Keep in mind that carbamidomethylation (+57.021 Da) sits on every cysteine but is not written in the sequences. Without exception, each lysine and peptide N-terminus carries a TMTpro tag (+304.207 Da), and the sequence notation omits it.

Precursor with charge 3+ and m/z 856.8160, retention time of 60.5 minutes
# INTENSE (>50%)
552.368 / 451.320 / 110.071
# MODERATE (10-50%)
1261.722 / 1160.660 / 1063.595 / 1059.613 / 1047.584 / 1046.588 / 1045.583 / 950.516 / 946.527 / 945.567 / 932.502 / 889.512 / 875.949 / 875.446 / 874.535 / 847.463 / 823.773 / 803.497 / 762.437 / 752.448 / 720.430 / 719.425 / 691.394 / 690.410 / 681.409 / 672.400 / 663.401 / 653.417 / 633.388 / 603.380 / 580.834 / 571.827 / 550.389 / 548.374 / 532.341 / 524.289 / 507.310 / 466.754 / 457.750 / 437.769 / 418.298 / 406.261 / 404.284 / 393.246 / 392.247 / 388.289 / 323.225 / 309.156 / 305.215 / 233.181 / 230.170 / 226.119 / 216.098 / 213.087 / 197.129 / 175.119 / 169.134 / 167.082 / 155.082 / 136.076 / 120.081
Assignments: 451.320 y1 | 110.071 imm. H | 552.368 y2 | 752.448 y4 | 874.535 b6 | 305.215 whole tag | 681.409 y3 | 1047.584 y7 | 946.527 y6 | 580.834 y8^2+ | 120.081 imm. F | 945.567 b7 | 803.497 b5 | 404.284 b1 | 690.410 b4 | 603.380 b3 | 571.827 y8-H2O^2+ | 532.341 b2 | 672.400 b4-H2O | 1059.613 b8 | 216.098 NT internal | 889.512 y5 | 524.289 y7^2+ | 663.401 y3-H2O | 1160.660 b9
Assignment: VQASLAANTFTITGHAETK, 99%
Mods: only the fixed ones
Monoisotopic mass: 2567.4204 Da
Matched intensity: 52%
Backbone bonds with an ion: 17 of 18
From protein: Transcription factor BTF3 (BTF3, P20290)
Protein positions: 123-141
Protein's organism: Homo sapiens
Measured neutral mass: 2567.426 Da

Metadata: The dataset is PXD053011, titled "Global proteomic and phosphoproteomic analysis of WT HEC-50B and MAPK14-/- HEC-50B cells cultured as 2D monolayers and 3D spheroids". The sample under study is from Homo sapiens. Experimental condition: strain: HEC-50B; material: cells; time: 12 days culture; extract: phosphopeptides (Fe-NTA enrichment); mixed conditions: wild type and MAPK14 knockout, 2D monolayer and 3D spheroid; fraction: 2. The peptides result from digestion with trypsin. These are HCD spectra acquired on Orbitrap Exploris 480.